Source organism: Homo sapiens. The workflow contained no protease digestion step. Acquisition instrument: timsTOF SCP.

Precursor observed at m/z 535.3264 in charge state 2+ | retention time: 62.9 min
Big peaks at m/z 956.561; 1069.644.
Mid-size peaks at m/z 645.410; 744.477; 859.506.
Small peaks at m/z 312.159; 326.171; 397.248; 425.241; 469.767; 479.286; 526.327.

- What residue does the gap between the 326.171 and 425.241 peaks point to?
  Taking the difference yields 99.070, in agreement with valine (V), residue mass 99.068.

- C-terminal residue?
  L/I (leucine or isoleucine).

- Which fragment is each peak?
  645.410 is y5+, 744.477 is y6+, 859.506 is y7+, 956.561 is y8+, 326.171 is b3+, 425.241 is b4+, 397.248 is a4+, 526.327 is precursor-H2O++, 1069.644 is precursor+, 312.159 is internal PDV

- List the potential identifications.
  LPDVPRIFL (99%)

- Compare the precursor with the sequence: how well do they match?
  The m/z should be 535.3239 in theory, so the error is +4.7 ppm.

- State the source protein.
  Solute carrier family 67 member A1 (SLC67A1, Q96BI1), residues 237 to 245.